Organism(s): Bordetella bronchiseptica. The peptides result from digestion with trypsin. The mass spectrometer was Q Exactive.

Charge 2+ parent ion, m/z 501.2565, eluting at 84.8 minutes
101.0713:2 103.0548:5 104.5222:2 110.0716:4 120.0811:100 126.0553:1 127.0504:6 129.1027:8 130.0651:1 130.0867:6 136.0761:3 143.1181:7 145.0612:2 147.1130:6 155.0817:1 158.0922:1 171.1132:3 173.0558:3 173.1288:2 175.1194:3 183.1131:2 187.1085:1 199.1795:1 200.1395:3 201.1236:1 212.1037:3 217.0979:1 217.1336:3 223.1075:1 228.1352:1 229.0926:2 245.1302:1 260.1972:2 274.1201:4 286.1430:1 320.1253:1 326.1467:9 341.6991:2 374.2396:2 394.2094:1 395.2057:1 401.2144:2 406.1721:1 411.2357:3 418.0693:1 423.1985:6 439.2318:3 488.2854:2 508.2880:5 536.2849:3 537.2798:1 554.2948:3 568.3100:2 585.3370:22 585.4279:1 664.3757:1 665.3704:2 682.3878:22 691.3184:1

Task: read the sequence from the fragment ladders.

With m/z 501.2565 and charge 2+, the precursor has a neutral mass of 1000.498 Da.

y ladder, read from the C-terminal end, beginning with water plus a proton (19.018):
y1 147.1130: +128.0952 = K
y2 260.1972: +113.0842 = L/I
y3 374.2396: +114.0424 = N
y4 488.2854: +114.0458 = N
y5 585.3370: +97.0516 = P
y6 682.3878: +97.0508 = P
Final y -> MH+: 319.12 = a stretch of undetermined residues

b ladder (N-terminus first), start = proton (1.007):
b2 173.0558: +172.0485 = maybe D + G; order not shown
b3 320.1253: +147.0695 = F

So far the sequence reads [gap 172.0485]FPPNNLK, with masses in place of the unread parts. Mass does not tell L from I, so L stands for either.

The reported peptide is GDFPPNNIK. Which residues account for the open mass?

Gap 172.0485 -> GD (172.048)
The peptide's calculated mass is 1000.498 Da.

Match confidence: 99%
Peak identities: imm F (120.0811); y1-H2O (129.1027); y1-NH3 (130.0867); a2 (145.0612); y1 (147.1130); b2 (173.0558); internal-NI-CO (200.1395); internal-PN (212.1037); internal-FP-CO (217.1336); internal-NI (228.1352); internal-NN (229.0926); internal-FP (245.1302); y2 (260.1972); b3 (320.1253); internal-PNN (326.1467); y6^2+ (341.6991); y3 (374.2396); internal-PPNN (423.1985); internal-PNNI (439.2318); y4 (488.2854); internal-PPNNI (536.2849); y5-NH3 (568.3100); y5 (585.3370); y6-NH3 (665.3704); y6 (682.3878)